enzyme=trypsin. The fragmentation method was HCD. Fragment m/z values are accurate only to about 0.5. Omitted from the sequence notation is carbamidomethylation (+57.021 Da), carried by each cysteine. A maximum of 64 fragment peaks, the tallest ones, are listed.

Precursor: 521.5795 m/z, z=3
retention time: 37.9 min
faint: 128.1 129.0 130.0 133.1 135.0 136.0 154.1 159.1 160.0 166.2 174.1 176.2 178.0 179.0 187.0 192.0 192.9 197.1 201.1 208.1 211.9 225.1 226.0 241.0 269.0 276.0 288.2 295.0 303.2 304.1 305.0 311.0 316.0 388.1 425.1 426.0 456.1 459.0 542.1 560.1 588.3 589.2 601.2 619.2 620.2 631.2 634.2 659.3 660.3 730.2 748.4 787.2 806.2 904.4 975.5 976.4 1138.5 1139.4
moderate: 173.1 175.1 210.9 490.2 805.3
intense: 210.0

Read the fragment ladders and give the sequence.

Neutral mass 1561.717 Da (precursor m/z 521.5795, 3+).

y ladder, read from the C-terminal end, beginning with water plus a proton (19.018):
y1 175.1: +156.1 = R
y2 304.1: +129.0 = E
y3 490.2: +186.1 = W
y4 619.2: +129.0 = E
y5 748.4: +129.2 = E
y6 805.3: +56.9 = G
y7 904.4: +99.1 = V
y8 975.5: +71.1 = A
y9 1138.5: +163.0 = Y
Gap between the last y ion and the whole peptide (MH+): 424.2 = a gap, left open

Series: b; read from: N-terminus; start: a proton (1.007):
b2 201.1: +200.1 = a gap, perhaps A + E, or L/I + S, or T + V
b3 288.2: +87.1 = S
b4 425.1: +136.9 = H
b5 588.3: +163.2 = Y
b6 659.3: +71.0 = A

The steps fix [200.1]SHYAVGEEWER, where a mass stands for residues that they leave open.

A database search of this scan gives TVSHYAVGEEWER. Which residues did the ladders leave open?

- TV: calculated 200.116, observed 200.1
Its calculated mass is 1561.716 Da, and the precursor gives 1561.717.

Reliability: high, 99%
Identified fragments:
- a2, 173.1
- y6, 805.3
- y3, 490.2
- y1, 175.1
- y4, 619.2
- immonium W, 159.1
- b6, 659.3
- y6 iso1, 806.2
- y9, 1138.5
- y5, 748.4
- b5, 588.3
- y2, 304.1
- y8, 975.5
- y4-H2O, 601.2
- b2, 201.1
- y7, 904.4
- b6 iso1, 660.3
- y9 iso1, 1139.4
- y8 iso1, 976.4
- b4, 425.1
- y4 iso1, 620.2
- b3, 288.2
- b5 iso1, 589.2